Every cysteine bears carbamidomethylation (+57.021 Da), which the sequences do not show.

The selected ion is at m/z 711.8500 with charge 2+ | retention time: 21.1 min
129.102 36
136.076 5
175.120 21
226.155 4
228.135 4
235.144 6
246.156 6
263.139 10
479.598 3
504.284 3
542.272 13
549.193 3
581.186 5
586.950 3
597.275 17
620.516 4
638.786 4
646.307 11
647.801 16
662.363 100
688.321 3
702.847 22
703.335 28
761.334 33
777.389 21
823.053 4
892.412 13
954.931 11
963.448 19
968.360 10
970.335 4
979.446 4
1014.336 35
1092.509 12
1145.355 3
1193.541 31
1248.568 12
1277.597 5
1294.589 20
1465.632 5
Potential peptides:
* KTTEADDPFKDR - confident
Mods: none; Theoretical neutral mass: 1421.6787 Da; Error: +4.8 ppm; Backbone bonds with an ion: 8 of 11; Precursor neutral mass: 1421.685 Da; Stretches of unproven order: P8-D11
Fragment matches: y5 = 662.363 | b7 = 761.334 | y10 = 1193.541 | parent-NH3²⁺ = 703.335 | parent-H2O²⁺ = 702.847 | y6 = 777.389 | y1 = 175.120 | y11 = 1294.589 | y8 = 963.448 | y10²⁺ = 597.275 | y11²⁺ = 647.801 | y7 = 892.412 | y9 = 1092.509 | b11 = 1248.568 | b6 = 646.307 | y11-H2O²⁺ = 638.786

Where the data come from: Sample: Homo sapiens. Peptide fragmentation: HCD.